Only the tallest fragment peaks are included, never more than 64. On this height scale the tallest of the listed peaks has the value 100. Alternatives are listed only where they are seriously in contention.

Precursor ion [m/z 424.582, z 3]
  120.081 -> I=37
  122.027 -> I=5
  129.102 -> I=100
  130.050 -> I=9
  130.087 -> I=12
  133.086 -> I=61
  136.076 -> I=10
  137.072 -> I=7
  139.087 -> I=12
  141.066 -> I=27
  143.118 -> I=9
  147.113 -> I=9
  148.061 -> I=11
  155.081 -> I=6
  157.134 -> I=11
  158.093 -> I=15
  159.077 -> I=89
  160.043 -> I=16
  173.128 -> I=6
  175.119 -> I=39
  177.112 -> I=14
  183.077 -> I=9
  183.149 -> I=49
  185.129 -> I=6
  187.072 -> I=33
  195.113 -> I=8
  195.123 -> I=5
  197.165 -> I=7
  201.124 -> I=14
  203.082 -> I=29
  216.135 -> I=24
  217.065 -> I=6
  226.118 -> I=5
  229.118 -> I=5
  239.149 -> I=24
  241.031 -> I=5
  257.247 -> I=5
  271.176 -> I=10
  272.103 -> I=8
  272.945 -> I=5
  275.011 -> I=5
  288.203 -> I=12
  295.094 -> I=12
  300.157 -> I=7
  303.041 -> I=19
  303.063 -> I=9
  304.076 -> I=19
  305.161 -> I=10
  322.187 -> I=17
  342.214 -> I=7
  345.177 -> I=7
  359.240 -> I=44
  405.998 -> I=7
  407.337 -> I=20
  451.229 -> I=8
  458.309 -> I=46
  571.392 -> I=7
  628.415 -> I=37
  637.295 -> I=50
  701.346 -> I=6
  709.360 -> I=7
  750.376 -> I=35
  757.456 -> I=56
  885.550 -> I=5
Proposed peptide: DALSKEGIVALR [0.99]
Mods: none; Chemical formula: C55H98N16O18; Calculated mass: 1270.7245 Da; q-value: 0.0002; Taxon: Homo sapiens; Neutral mass: 1270.724 Da; Specificity: one end was not made by the enzyme; Stretches of unproven order: D1-A2
Fragment annotation: y1-NH3+ = 158.093, a2+ = 159.077, y1+ = 175.119, b2+ = 187.072, y2-NH3+ = 271.176, y2+ = 288.203, b3+ = 300.157, y3-NH3+ = 342.214, internal-SKE = 345.177, y3+ = 359.240, y4+ = 458.309, y5+ = 571.392, y6+ = 628.415, b7+ = 701.346, y7+ = 757.456, y8+ = 885.550

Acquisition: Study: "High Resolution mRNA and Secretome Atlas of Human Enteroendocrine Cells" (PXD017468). Species: Homo sapiens. Sample details: material: organoid conditioned medium; treatment: forskolin; dose: 10 µM; time: 24 h secretion after 5 days differentiation; extract: 10 kDa filtrate, endogenous peptides. The proteins underwent trypsin digestion. The instrument was Q Exactive HF, and the fragmentation method was HCD.